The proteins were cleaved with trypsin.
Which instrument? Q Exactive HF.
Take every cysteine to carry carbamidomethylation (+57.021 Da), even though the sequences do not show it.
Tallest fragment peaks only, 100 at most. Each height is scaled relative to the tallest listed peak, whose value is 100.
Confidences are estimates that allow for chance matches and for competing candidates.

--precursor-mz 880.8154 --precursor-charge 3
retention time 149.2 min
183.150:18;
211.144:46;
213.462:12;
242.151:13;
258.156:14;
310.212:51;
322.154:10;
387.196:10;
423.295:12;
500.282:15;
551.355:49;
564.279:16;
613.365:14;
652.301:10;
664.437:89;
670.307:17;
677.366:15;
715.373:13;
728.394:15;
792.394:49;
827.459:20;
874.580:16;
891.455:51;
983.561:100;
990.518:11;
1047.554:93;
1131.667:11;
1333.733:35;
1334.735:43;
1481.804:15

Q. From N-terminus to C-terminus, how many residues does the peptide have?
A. Peptide length = 24 residues.

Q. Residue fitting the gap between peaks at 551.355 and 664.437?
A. The difference is 113.082, which corresponds to leucine or isoleucine (L/I), residue mass 113.084.

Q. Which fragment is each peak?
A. [(322.154, "y(2)"), (564.279, "y(4)"), (677.366, "y(5)"), (792.394, "y(6)"), (891.455, "y(7)"), (990.518, "y(8)"), (1047.554, "y(9)"), (211.144, "b(2)"), (310.212, "b(3)"), (423.295, "b(4)"), (551.355, "b(5)"), (664.437, "b(6)"), (874.580, "b(8)"), (1131.667, "b(11)"), (1333.733, "b(13)"), (258.156, "y(2)-CH4SO"), (387.196, "y(3)-CH4SO"), (500.282, "y(4)-CH4SO"), (613.365, "y(5)-CH4SO"), (728.394, "y(6)-CH4SO"), (827.459, "y(7)-CH4SO"), (183.150, "a(2)"), (242.151, "int. IQ"), (1334.735, "b(13) isotope")]

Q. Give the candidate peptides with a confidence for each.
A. PLVIQLPIGAESDFIGVVDLIEM(+15.99)R
Assignment confidence: 0.99

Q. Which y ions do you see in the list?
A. y2, y4, y5, y6, y7, y8 and y9.